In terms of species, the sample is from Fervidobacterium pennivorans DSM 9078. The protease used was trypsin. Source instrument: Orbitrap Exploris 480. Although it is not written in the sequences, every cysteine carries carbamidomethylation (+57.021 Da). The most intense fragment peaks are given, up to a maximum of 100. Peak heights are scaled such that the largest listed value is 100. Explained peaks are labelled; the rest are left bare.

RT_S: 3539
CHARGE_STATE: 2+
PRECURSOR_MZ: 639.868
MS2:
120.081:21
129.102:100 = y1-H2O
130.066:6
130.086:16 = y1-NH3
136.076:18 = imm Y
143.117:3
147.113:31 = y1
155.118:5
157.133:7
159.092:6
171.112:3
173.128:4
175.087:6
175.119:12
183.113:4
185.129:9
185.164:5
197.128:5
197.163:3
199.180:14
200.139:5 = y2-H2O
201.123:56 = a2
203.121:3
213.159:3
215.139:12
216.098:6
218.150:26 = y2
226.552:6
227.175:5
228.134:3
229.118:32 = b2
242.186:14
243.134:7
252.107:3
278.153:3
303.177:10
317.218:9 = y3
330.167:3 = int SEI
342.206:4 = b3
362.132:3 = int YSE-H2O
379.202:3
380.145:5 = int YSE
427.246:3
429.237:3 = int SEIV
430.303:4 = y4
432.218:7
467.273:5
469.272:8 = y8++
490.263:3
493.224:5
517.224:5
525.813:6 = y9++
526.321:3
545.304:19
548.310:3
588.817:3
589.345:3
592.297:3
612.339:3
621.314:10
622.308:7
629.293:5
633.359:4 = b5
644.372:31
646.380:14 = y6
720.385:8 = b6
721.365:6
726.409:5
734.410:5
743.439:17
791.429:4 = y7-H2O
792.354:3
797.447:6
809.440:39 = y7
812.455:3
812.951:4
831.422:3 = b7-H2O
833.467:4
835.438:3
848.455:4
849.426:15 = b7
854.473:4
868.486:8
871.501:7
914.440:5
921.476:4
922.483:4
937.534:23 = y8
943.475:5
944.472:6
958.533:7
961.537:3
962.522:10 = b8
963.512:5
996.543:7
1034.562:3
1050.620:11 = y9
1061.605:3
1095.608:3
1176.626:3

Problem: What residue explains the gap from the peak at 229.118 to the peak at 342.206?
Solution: Gap of 113.088 observed, consistent with residue mass 113.084 for leucine or isoleucine (L/I).

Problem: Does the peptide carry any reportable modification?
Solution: No, none.

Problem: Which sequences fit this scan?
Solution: DILKYSEIVAK
Posterior probability: 99%
Further peaks fit a co-eluting peptide: FKKLEDSLSQVVLEQR (3+), giving y1 175.119, y2 303.177, y3 432.218, y4 545.304, y5 644.372, y6 743.439, b7 848.455, y7 871.501, y8 958.533, b8 961.537, b10 1176.626